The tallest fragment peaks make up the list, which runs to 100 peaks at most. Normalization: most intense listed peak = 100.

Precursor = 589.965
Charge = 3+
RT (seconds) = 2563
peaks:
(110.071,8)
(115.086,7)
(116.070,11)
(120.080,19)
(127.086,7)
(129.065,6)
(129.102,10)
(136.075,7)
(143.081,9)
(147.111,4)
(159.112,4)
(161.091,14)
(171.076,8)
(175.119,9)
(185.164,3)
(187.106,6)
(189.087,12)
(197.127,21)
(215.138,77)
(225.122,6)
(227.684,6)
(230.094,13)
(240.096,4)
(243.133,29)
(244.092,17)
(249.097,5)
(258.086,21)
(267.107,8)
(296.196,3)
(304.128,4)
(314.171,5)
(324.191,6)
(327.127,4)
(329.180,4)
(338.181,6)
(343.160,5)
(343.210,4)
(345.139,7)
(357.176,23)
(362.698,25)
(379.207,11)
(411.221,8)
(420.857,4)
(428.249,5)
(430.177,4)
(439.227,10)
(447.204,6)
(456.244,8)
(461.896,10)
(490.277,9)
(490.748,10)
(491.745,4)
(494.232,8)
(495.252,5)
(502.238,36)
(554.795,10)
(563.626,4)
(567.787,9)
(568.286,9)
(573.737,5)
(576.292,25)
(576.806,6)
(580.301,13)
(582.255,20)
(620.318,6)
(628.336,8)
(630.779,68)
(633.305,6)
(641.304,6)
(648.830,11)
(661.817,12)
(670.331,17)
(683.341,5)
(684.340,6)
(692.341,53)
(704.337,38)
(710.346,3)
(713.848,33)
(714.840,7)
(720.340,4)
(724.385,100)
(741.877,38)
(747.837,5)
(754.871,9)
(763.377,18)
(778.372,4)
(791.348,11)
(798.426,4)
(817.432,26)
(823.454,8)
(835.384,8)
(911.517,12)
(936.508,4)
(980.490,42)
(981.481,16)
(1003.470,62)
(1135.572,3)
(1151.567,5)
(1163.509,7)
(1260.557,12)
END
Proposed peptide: not identified

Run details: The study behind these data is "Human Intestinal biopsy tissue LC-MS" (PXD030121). Taxon: Homo sapiens. Conditions of this sample: material: colon biopsy tissue; clinical group: severe ulcerative colitis; treatment: none (no infliximab history). Digested with trypsin. Instrument and fragmentation method: Orbitrap Exploris 480, HCD.